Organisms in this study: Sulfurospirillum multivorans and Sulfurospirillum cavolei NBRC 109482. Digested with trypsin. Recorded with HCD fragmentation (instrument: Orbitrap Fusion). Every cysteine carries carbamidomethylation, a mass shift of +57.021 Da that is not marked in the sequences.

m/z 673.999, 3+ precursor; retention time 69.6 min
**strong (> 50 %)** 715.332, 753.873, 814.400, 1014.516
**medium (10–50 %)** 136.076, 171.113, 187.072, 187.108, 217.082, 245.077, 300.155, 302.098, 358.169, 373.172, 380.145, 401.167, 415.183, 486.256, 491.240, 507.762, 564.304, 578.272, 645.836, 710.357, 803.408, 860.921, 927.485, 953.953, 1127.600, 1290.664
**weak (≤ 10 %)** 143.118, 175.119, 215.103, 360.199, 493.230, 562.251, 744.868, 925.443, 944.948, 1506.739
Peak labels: {"y1 +R": 175.12, "y3 +NA": 360.20, "y4 +M": 491.24, "y5 +S": 578.27, "y6 +H": 715.33, "y6²⁺": 358.17, "y7 +V": 814.40, "y8 +L": 927.49, "y9 +S": 1014.52, "y9²⁺": 507.76, "y10 +L": 1127.60, "y10²⁺": 564.30, "y11 +Y": 1290.66, "y11²⁺": 645.84, "y12²⁺ +E": 710.36, "y13 +S": 1506.74, "y13²⁺": 753.87, "y14²⁺ +V": 803.41, "y15²⁺ +D": 860.92, "y16²⁺ +E": 925.44, "y17²⁺ +G": 953.95, "b2 +IG": 171.11, "b3 +E": 300.16, "b4 +D": 415.18, "y13-H2O²⁺": 744.87, "y17-H2O²⁺": 944.95, "a2": 143.12, "int. GE": 187.07, "int. VS": 187.11, "int. DV": 215.10, "int. SE": 217.08, "int. ED": 245.08, "int. GED": 302.10, "int. SEY": 380.15, "int. GEDV": 401.17, "int. SEYL": 493.23, "Imm-Y": 136.08}
Possible peptides:
- IGEDVSEYLSLVHSMNAR: 0.99
Modifications: none; Formula: C86H138N24O30S; Bond coverage: 16 of 17; Stretches of unproven order: N16-A17